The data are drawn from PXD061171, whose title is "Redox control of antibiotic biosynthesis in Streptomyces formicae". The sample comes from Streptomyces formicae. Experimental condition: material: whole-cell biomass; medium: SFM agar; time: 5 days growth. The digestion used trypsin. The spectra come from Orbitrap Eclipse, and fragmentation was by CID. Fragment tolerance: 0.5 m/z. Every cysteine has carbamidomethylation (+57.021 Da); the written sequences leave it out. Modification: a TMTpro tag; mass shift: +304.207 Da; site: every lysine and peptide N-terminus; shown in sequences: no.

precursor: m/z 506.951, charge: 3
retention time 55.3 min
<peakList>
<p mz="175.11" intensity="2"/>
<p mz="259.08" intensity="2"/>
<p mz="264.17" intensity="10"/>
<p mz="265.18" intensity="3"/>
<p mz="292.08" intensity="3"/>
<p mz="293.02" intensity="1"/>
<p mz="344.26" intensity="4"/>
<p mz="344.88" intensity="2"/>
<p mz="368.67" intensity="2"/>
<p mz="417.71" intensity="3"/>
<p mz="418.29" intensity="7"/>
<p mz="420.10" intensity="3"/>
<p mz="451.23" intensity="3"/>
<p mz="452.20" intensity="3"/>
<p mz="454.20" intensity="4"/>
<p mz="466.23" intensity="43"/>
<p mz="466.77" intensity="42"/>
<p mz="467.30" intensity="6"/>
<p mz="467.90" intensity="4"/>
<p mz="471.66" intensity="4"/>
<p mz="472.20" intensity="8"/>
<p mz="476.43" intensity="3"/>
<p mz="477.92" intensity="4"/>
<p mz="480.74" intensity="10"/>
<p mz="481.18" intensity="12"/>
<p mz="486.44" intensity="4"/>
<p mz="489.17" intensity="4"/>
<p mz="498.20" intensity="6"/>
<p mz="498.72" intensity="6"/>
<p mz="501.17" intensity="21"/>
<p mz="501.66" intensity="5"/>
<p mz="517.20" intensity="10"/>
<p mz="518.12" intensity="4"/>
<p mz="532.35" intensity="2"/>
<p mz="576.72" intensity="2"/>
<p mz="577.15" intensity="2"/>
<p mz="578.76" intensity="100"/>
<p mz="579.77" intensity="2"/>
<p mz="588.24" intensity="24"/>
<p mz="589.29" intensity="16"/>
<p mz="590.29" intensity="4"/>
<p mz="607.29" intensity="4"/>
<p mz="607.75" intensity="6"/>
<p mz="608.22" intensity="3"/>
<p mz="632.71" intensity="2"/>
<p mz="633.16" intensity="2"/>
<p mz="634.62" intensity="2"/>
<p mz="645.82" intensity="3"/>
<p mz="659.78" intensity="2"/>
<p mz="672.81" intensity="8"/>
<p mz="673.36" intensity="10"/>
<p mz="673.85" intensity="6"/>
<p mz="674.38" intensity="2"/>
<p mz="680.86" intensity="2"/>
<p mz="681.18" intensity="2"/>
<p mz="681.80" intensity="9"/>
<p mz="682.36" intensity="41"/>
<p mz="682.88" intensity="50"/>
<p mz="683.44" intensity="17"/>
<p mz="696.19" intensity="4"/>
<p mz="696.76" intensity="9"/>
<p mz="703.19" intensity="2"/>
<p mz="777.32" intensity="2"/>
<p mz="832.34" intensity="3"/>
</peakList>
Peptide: LLREDAPGGMR
Match probability: 99%
Other contenders: none found
Modifications: only the fixed ones | Molecular formula: C58[13C]7H112N18[15N]2O19S | Monoisotopic mass: 1517.8309 Da | Matched intensity: 40% | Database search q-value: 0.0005 | Protein's organism: Streptomyces formicae
Ions assigned:
| m/z | ion |
|---|---|
| 175.11 | y1 |
| 259.08 | y5(2+) |
| 418.29 | b1 |
| 420.10 | y4 |
| 466.23 | b5(2+) |
| 501.17 | parent-H2O(3+) |
| 517.20 | y5 |
| 518.12 | y5 M+1 |
| 578.76 | b8(2+) |
| 588.24 | y6 |
| 607.29 | b9(2+) |
| 673.36 | b10(2+) |
| 832.34 | y8 |